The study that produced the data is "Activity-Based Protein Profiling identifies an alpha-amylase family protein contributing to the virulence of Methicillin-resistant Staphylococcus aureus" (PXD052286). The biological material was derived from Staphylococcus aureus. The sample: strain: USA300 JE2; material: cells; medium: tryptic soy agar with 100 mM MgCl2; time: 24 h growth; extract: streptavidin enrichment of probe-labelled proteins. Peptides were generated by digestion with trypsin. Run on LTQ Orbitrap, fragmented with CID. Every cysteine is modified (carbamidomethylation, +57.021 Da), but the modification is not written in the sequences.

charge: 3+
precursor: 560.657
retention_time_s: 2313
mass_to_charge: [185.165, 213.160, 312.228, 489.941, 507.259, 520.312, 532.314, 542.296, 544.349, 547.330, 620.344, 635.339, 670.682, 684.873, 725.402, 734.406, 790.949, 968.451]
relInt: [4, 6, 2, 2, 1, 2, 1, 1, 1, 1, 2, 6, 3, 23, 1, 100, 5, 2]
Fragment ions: 185.165 a2, 213.160 b2, 312.228 b3, 489.941 y13+++, 520.312 y9++, 635.339 y11++, 684.873 y12++, 725.402 y13-H2O++, 734.406 y13++, 790.949 y14++
Potential peptides: {"VLVVDDEHSIVTLLK": "90%"}
Modified residues: none | Molecular formula: C76H130N18O24 | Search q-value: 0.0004 | Stretches of unproven order: E7-K15